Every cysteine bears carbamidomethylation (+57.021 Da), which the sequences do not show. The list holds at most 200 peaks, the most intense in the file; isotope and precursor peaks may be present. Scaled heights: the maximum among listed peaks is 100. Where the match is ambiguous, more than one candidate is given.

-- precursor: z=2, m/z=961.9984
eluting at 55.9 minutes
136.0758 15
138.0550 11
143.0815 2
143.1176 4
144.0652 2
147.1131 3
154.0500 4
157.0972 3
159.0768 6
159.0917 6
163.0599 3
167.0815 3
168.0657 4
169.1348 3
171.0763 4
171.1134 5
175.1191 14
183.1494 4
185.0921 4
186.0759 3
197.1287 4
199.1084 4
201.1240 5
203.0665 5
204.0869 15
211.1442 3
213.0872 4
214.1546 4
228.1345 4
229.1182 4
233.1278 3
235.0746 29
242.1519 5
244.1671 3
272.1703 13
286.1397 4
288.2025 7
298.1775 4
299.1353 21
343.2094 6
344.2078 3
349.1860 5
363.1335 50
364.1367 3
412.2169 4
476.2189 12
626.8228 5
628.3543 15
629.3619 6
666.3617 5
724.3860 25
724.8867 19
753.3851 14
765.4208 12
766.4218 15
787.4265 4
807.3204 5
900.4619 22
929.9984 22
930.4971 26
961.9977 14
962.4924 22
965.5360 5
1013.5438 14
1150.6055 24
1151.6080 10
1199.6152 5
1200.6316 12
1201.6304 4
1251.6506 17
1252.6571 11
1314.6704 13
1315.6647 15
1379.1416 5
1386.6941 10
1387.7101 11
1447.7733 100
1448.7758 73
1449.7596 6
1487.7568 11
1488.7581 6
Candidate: SM(+15.99)QLPVTHLFSFGLSSR
How sure: firm, 99%
Precursor error: +5.3 ppm | Explained intensity: 67% | Cleavages seen: 11 of 16 | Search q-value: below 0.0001 | Protein match: GPI inositol-deacylase (Pgap1, Q3UUQ7) | Residues: 464-480 | Neutral mass: 1921.982 Da
Peak labels: 1447.7733 is y13, 1448.7758 is y13 13C, 363.1335 is b3, 235.0746 is b2, 930.4971 is precursor-CH4SO++ 13C, 724.3860 is y13++, 1150.6055 is y10, 962.4924 is precursor++ 13C, 900.4619 is y8, 929.9984 is precursor-CH4SO++, 299.1353 is b3-CH4SO, 724.8867 is y13++ 13C, 1251.6506 is y11, 1013.5438 is y9, 175.1191 is y1, 961.9977 is precursor++, 753.3851 is y7, 476.2189 is b4, 1252.6571 is y11 13C, 1151.6080 is y10 13C, 1386.6941 is b12-H2O, 349.1860 is y3, 666.3617 is y6, 242.1519 is internal QL, 171.1134 is internal GL, 201.1240 is internal VT, 412.2169 is b4-CH4SO, 143.1176 is internal GL-CO, 214.1546 is internal QL-CO, 171.0763 is b2-CH4SO, 183.1494 is internal LP-CO, 197.1287 is internal PV, 298.1775 is internal PVT, 364.1367 is b3 13C, 169.1348 is internal PV-CO, 211.1442 is internal LP

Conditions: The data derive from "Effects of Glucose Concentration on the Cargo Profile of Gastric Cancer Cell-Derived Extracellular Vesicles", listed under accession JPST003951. Origin (species): Mus musculus. Peptides were produced with trypsin as the protease. Data acquired on Q Exactive.